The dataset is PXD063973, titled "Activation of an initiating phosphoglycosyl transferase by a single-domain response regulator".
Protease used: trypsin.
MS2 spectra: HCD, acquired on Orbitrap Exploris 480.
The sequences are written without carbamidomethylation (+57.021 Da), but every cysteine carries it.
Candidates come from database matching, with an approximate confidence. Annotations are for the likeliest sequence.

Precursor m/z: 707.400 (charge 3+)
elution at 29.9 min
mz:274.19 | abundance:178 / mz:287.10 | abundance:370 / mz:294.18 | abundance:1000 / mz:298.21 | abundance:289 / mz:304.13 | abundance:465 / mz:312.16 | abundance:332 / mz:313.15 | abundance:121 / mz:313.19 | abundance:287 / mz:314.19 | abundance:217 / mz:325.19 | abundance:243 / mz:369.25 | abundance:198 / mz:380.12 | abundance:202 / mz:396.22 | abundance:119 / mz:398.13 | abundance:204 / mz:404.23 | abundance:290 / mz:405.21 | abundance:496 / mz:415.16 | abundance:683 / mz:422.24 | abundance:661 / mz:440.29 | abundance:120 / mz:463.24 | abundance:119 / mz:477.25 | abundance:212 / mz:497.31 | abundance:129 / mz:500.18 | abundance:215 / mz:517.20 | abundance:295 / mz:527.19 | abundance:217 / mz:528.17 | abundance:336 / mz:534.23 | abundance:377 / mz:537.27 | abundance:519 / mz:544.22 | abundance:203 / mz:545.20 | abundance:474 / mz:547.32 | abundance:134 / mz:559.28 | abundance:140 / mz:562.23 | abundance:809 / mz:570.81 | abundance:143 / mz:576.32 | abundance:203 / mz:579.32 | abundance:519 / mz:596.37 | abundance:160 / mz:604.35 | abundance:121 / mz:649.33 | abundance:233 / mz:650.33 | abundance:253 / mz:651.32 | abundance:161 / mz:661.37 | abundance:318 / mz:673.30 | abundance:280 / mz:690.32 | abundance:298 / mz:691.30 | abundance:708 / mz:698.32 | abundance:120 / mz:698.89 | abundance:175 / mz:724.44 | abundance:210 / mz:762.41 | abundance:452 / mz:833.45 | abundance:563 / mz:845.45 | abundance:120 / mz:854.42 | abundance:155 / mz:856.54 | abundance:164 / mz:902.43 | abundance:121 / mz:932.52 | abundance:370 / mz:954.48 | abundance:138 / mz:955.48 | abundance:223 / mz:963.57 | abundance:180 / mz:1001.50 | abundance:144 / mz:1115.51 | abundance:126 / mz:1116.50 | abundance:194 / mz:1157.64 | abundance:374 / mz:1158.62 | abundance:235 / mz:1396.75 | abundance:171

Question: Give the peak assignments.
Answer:
| m/z | ion |
|---|---|
| 547.32 | y5 |
| 604.35 | y6 |
| 661.37 | y7 |
| 762.41 | y8 |
| 833.45 | y9 |
| 932.52 | y10 |
| 1157.64 | y12 |
| 579.32 | y12^2 |
| 1396.75 | y15 |
| 698.89 | y15^2 |
| 298.21 | b3 |
| 369.25 | b4 |
| 440.29 | b5 |
| 497.31 | b6 |
| 596.37 | b7 |
| 724.44 | b8 |
| 963.57 | b11 |
| 570.81 | y12-NH3^2 |
| 313.15 | internal-TGGP |
| 325.19 | internal-VQP |
| 396.22 | internal-VQPA |

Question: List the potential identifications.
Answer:
1) ALLAAGVQPAAPQVATGGPFVGK, probability 0.99

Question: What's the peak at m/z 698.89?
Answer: The identity of the m/z 698.89 peak is y15^2: the last 15 residues (PAAPQVATGGPFVGK), charge 2+.